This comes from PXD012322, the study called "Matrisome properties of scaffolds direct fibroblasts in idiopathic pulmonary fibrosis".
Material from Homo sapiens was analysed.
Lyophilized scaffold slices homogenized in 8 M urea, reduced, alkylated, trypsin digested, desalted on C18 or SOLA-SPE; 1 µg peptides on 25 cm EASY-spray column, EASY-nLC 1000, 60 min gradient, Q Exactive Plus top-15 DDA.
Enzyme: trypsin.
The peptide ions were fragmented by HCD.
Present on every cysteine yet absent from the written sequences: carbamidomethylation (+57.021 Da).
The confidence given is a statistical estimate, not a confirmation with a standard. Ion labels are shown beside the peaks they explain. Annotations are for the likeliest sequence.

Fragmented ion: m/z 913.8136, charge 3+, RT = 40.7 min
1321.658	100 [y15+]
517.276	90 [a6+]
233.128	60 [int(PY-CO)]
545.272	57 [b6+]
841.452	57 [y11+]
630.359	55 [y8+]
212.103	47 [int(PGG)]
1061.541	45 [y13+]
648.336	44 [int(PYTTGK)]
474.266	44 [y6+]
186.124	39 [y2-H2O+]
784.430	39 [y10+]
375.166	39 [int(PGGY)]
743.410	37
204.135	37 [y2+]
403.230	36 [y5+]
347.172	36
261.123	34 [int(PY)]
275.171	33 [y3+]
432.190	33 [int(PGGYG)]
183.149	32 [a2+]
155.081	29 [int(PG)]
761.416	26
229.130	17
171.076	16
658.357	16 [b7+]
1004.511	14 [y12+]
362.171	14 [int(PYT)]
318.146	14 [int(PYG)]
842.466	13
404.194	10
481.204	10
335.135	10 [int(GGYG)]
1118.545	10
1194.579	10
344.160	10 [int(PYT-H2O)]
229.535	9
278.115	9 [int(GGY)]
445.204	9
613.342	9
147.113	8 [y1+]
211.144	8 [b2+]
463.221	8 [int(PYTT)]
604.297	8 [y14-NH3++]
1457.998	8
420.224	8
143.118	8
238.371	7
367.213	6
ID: LPGGYGLPYTTGKLPYGYGPGGVAGAAGK (99%)
Modifications: none
Calculated mass: 2738.4068 Da
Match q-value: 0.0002
Observed mass: 2738.419 Da